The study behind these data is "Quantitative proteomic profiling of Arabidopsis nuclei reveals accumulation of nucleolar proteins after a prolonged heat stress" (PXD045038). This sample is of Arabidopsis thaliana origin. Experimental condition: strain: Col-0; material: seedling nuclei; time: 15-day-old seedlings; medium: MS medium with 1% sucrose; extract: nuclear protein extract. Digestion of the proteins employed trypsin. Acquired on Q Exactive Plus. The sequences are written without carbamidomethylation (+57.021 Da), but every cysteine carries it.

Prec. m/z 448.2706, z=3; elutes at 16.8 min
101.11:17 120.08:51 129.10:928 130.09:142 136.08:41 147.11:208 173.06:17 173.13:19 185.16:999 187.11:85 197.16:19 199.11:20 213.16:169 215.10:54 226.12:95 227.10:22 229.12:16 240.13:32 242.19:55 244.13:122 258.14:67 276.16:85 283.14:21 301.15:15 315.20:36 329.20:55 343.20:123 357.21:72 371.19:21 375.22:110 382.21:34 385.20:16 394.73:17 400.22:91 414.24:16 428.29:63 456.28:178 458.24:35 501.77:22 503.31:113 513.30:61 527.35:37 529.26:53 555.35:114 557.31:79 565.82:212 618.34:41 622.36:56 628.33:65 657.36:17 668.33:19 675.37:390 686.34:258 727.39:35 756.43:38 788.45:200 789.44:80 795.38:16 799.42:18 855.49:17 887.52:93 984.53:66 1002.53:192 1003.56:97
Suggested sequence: VIKDVLGDKVEK, probability 99%
Modified residues: none
Precursor error: +2.4 ppm
Bond coverage: 11 of 11
Neutral mass: 1341.790 Da
Residues the ladder does not order: none
Peak identities:
* 101.11 = immonium K
* 129.10 = y1-H2O
* 130.09 = y1-NH3
* 147.11 = y1
* 173.06 = GD internal
* 185.16 = a2
* 187.11 = DV-CO internal
* 213.16 = b2
* 215.10 = DV internal
* 229.12 = VE internal
* 242.19 = IK internal
* 244.13 = KD internal
* 258.14 = y2-H2O
* 276.16 = y2
* 301.15 = GDK internal
* 343.20 = KDV internal
* 357.21 = y3-H2O
* 375.22 = y3
* 385.20 = DVLG internal
* 394.73 = y7++
* 400.22 = GDKV internal
* 428.29 = a4
* 456.28 = b4
* 501.77 = y9++
* 503.31 = y4
* 527.35 = a5
* 555.35 = b5
* 557.31 = y10-NH3++
* 565.82 = y10++
* 618.34 = y5
* 622.36 = y11++
* 657.36 = y6-H2O
* 675.37 = y6
* 788.45 = y7
* 887.52 = y8
* 984.53 = y9-H2O
* 1002.53 = y9